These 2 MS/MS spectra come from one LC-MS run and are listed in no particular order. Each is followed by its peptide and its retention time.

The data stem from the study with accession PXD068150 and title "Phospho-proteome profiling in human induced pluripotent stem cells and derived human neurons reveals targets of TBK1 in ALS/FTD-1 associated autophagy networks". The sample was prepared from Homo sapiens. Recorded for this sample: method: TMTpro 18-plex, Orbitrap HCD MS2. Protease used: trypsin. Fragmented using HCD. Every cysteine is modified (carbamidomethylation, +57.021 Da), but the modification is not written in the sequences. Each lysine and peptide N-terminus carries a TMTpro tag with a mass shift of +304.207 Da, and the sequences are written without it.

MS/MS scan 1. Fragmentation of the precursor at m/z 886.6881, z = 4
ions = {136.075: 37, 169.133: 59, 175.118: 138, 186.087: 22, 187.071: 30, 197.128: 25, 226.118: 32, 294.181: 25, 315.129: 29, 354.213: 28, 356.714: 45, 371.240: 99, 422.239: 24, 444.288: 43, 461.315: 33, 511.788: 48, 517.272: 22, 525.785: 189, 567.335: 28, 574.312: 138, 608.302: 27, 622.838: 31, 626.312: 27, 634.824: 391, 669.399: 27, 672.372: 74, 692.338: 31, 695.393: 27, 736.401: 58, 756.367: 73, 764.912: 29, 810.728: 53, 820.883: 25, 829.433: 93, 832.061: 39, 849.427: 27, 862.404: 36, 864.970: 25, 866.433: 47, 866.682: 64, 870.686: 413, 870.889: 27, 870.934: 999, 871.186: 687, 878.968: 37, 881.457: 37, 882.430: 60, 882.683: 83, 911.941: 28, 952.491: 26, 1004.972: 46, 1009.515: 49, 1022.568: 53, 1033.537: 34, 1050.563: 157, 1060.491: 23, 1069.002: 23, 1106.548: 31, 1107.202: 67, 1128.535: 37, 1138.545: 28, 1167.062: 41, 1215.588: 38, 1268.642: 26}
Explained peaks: 136.08: imm Y | 175.12: y1 | 186.09: int GAG | 294.18: int PPV | 315.13: int QGE | 354.21: y3-NH3 | 356.71: y6^2+ | 371.24: y3 | 422.24: int PPVQ | 461.32: b1 | 517.27: b6-NH3^2+ | 525.79: b6^2+ | 567.34: y5-NH3 | 574.31: b7^2+ | 608.30: int PPVQGE | 622.84: b8^2+ | 626.31: y12-NH3^2+ | 634.82: y12^2+ | 669.40: b3-NH3 | 672.37: b9^2+ | 692.34: y13^2+ | 695.39: y6-NH3 | 736.40: b10^2+ | 756.37: y15^2+ | 764.91: b11^2+ | 820.88: y16^2+ | 829.43: b12^2+ | 832.06: y24^3+ | 870.69: precursor-CH4SO^4+ | 870.93: precursor-CH4SO^4+ M+1 | 871.19: precursor-CH4SO^4+ M+2 | 878.97: b13^2+ | 881.46: y8-NH3 | 882.43: precursor-NH3^4+ | 882.68: precursor-NH3^4+ M+1 | 952.49: b14^2+ | 1009.52: y10-NH3 | 1022.57: a6 | 1033.54: b6-NH3 | 1050.56: b6 | 1138.55: b18^2+ | 1268.64: y12
Candidate peptides:
1) RPQYSNPPVQGEVM[Oxidation]EGADNQGAGEQGRPVR	very strong, 99%
RT (min): 97.1

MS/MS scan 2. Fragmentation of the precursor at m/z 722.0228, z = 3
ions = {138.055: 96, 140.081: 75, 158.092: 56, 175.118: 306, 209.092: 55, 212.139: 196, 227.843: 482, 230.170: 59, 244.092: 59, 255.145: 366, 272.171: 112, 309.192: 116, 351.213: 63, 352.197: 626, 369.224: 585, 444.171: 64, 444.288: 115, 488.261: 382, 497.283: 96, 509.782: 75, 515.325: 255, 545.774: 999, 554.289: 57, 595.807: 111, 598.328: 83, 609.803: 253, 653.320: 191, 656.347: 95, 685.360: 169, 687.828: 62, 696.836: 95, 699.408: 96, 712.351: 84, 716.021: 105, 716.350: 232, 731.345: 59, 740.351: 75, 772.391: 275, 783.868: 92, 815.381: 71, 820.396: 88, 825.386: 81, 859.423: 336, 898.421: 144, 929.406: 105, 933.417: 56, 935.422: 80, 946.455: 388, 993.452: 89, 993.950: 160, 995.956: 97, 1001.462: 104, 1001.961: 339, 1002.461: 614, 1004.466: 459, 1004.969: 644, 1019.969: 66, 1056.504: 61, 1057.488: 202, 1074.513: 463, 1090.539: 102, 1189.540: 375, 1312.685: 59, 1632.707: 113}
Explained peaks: 158.09: y1-NH3 | 175.12: y1 | 244.09: int DQ | 255.15: y2-NH3 | 272.17: y2 | 351.21: y3-H2O | 352.20: y3-NH3 | 369.22: y3 | 444.17: int PSSGD | 488.26: b7^2+ | 497.28: y4 | 515.33: b2-NH3 | 545.77: b8^2+ | 598.33: y5 | 609.80: b9^2+ | 653.32: b10^2+ | 685.36: y6 | 687.83: b11-H2O^2+ | 696.84: b11^2+ | 699.41: b4-NH3 | 716.02: precursor-H2O^3+ | 716.35: precursor-NH3^3+ | 731.35: b12-H2O^2+ | 740.35: b12^2+ | 772.39: y7 | 783.87: b13^2+ | 825.39: b14-H2O^2+ | 859.42: y8 | 898.42: b15^2+ | 946.46: y9 | 1056.50: y10-H2O | 1057.49: y10-NH3 | 1074.51: y10 | 1090.54: b8 | 1189.54: y11 | 1632.71: y16
Candidate peptides:
1) RAPSSGDDQSSSSTQPPR	very strong, 99%
RT (min): 68.5